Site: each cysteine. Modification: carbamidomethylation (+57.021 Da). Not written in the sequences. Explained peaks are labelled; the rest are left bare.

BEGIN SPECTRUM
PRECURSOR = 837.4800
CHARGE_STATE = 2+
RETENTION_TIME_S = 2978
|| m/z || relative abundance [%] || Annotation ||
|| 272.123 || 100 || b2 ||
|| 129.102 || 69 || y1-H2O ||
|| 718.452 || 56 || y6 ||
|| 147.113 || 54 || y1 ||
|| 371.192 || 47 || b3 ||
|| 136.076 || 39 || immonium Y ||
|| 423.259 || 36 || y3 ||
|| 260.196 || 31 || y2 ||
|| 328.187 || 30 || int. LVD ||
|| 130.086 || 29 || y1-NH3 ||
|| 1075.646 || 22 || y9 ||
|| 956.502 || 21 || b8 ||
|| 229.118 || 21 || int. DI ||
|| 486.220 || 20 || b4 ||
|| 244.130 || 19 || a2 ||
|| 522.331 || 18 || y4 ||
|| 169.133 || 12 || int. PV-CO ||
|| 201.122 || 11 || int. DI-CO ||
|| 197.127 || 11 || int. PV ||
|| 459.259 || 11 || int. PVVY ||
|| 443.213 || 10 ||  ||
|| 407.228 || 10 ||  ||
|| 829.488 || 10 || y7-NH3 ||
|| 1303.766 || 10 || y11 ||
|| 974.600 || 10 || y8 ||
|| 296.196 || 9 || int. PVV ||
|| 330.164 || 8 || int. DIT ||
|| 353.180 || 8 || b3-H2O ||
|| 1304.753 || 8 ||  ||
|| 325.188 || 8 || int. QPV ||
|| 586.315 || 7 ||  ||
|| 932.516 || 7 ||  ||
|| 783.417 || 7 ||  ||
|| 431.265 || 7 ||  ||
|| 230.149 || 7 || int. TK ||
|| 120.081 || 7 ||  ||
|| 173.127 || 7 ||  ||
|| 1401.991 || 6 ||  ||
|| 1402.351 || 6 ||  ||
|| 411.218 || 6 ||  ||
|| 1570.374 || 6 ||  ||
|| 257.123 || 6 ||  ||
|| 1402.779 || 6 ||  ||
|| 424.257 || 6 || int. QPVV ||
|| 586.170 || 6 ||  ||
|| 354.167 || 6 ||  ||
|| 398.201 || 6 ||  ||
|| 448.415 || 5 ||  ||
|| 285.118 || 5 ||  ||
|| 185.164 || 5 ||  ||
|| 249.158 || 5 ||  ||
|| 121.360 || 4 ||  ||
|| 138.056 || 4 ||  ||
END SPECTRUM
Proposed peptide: [Carbamyl]-DLVDITKQPVVYLK, high, 99%
Modified residues: carbamylation on the N-terminus
Chemical formula: C77H128N18O23
Calculated monoisotopic mass: 1672.9400 Da
Taxon: Homo sapiens
Measured neutral mass: 1672.945 Da
Order taken from the database: D1-L2, K7-Q8, P9-V10

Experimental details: The sample was prepared from Homo sapiens. Sample details: material: lung tissue; clinical group: lung squamous cell carcinoma tumor; method: label-free LC-MS/MS, Q Exactive, basic reversed-phase fractionation; fraction: bRPLC fraction 03. Digest: trypsin. Peptides were fragmented with HCD.